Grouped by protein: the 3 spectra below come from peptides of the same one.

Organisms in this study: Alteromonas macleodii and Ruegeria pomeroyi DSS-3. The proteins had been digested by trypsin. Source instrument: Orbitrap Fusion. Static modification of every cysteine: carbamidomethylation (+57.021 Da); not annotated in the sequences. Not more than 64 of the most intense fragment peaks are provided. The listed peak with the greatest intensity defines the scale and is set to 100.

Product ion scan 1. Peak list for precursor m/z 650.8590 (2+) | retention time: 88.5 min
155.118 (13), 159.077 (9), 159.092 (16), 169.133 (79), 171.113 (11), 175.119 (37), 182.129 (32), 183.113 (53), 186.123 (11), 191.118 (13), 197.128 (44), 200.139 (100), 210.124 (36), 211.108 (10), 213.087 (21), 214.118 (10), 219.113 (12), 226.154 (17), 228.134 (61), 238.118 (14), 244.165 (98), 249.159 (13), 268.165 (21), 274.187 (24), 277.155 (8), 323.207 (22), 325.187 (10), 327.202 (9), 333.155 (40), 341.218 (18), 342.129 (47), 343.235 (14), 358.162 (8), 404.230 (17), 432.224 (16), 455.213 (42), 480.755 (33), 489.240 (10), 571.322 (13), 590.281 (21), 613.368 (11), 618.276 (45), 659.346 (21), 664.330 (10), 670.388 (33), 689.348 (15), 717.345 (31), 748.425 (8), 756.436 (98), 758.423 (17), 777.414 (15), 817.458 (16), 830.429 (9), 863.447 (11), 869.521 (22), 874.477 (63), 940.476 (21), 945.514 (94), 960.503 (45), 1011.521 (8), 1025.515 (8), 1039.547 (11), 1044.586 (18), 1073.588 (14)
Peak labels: [(200.139, "a2"), (210.124, "b2-18"), (211.108, "b2-17"), (226.154, "y2-18"), (228.134, "b2"), (244.165, "y2"), (323.207, "b3-18"), (341.218, "b3"), (342.129, "int(PDE)"), (343.235, "y3"), (358.162, "int(DEL)"), (432.224, "y7^2"), (455.213, "int(LPDE)"), (480.755, "y8^2"), (618.276, "int(PDELY)"), (664.330, "b6-18"), (717.345, "int(PDELYV)"), (748.425, "y6"), (777.414, "b7-18"), (863.447, "y7"), (940.476, "b8-18"), (960.503, "y8"), (1039.547, "b9-18"), (1073.588, "y9")]
Peptide candidates:
  QVLPDELYVPK: 99%
Probably co-isolated: GTPVAGFGPLVER (2+, m/z 650.36): b2 159.077, y1 175.119, y5 613.368, y6 670.388, y7 817.458, y8 874.477, y9 945.514, y10 1044.586

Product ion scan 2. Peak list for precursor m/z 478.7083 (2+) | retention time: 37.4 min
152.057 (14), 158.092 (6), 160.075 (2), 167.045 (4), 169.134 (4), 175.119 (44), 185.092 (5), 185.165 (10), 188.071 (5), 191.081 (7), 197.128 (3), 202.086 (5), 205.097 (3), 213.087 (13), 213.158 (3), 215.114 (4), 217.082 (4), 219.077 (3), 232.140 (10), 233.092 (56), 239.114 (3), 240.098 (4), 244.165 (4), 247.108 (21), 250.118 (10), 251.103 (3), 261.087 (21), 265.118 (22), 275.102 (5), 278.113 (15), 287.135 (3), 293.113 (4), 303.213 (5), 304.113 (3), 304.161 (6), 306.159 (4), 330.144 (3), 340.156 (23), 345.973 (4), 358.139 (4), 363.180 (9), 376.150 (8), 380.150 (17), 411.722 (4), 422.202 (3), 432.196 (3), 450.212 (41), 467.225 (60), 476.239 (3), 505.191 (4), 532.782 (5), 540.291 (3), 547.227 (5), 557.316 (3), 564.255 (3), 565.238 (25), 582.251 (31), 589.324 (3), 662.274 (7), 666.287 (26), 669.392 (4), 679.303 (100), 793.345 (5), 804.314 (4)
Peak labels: [(158.092, "y1-17"), (175.119, "y1"), (185.092, "int(PD-28)"), (213.087, "int(PD)"), (250.118, "a2"), (261.087, "b2-17"), (278.113, "b2"), (287.135, "y2-17"), (304.161, "y2"), (340.156, "y5^2"), (358.139, "b3-17"), (376.150, "int(PDY)"), (467.225, "y3"), (505.191, "int(PDYE)"), (582.251, "y4"), (662.274, "y5-17"), (679.303, "y5"), (793.345, "y6")]
Peptide candidates:
  YNPDYER: 99%
Probably co-isolated: EYTDSMGR (2+, m/z 479.70): y2 232.140, b2 293.113, y3 363.180, y4 450.212, y5 565.238, y6 666.287

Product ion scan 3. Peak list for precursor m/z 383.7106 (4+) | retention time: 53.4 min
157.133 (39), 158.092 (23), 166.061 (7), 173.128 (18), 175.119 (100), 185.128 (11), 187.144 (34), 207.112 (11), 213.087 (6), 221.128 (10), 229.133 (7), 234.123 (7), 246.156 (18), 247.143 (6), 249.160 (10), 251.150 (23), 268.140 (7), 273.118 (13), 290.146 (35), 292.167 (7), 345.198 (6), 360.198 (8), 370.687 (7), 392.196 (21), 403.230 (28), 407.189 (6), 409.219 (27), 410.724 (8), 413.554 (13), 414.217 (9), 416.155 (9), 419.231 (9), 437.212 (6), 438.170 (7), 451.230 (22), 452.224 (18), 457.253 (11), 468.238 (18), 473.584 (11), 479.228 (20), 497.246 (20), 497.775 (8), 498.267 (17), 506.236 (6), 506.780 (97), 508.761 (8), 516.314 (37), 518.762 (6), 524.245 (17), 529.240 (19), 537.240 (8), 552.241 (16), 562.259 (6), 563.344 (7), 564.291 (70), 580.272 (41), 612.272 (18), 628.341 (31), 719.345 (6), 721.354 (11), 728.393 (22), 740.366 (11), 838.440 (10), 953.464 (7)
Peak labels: [(158.092, "y1-17"), (175.119, "y1"), (213.087, "int(PD)"), (249.160, "a2"), (273.118, "y2-17"), (290.146, "y2"), (292.167, "int(YK)"), (403.230, "y3"), (407.189, "int(YKD)"), (419.231, "y10^3"), (473.584, "y11^3"), (497.246, "int(DQRP)"), (497.775, "y8-18^2"), (498.267, "y8-17^2"), (506.780, "y8^2"), (508.761, "b8^2"), (516.314, "y4"), (564.291, "y9^2"), (628.341, "y10^2"), (728.393, "y6")]
Peptide candidates:
  IYKDQRPDLLDR: 99%
Probably co-isolated: IHYDVDYAR (3+, m/z 384.52): y2 246.156, b2 251.150, y3 409.219, b3 414.217, y4 524.245, b4 529.240

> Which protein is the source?
NDP-polyphosphate phosphotransferase 1 (SPO0224, Q5LX16, Ruegeria pomeroyi).

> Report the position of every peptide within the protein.
IYKDQRPDLLDR (41-52), YNPDYER (286-292), QVLPDELYVPK (293-303).

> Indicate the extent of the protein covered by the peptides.
30/305 residues (10%).